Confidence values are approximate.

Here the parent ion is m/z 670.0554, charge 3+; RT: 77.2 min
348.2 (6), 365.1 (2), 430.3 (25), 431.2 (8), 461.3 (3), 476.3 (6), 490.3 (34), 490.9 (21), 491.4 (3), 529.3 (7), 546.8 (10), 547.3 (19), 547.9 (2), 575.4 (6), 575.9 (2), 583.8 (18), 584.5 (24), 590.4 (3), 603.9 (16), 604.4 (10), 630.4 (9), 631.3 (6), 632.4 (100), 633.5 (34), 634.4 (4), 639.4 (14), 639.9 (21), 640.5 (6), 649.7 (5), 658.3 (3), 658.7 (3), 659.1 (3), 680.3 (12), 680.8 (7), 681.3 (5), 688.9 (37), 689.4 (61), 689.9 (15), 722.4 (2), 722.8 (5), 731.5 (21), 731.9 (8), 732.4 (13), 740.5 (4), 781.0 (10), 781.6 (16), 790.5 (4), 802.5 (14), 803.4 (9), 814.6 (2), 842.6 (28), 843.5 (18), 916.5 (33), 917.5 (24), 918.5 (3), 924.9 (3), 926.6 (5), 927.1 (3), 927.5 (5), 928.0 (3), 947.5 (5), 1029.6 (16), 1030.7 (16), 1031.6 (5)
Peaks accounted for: 430.3 [y4], 529.3 [y5], 630.4 [y6], 731.5 [y7], 802.5 [y8], 916.5 [y9], 1029.6 [y10], 583.8 [y11^2], 688.9 [y13^2], 632.4 [b3], 842.6 [b5], 490.3 [b6^2], 547.3 [b7^2], 603.9 [b8^2], 639.4 [b9^2], 740.5 [b11^2], 781.0 [b12-H2O^2], 731.9 [b11-NH3^2 or b11-H2O^2], 431.2 [y4 iso1], 633.5 [b3 iso1], 803.4 [y8 iso1], 843.5 [b5 iso1]
Best match: [+304.2071]-VIDPLHLNATTVPGTR
Reliability: firm, 99%
Mods: a TMTpro tag on the N-terminus
Precursor mass error: +0.3 ppm
Share of listed intensity explained: 57%
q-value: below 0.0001
Source protein: D-alanyl-D-alanine carboxypeptidase (KY5_2768c, A0A291Q8D9)
Location: 231-246
Protein's organism: Streptomyces formicae
Neutral mass: 2007.144 Da
Residues the ladder does not order: V1-D3, P4-L5, P13-R16

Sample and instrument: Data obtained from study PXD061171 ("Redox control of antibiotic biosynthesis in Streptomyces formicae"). The sample is from Streptomyces formicae. The sample: material: whole-cell biomass; medium: SFM agar; time: 5 days growth. The peptides result from digestion with trypsin. Setup: Orbitrap Eclipse, CID. The fragment scans are low resolution (about ±0.5 m/z).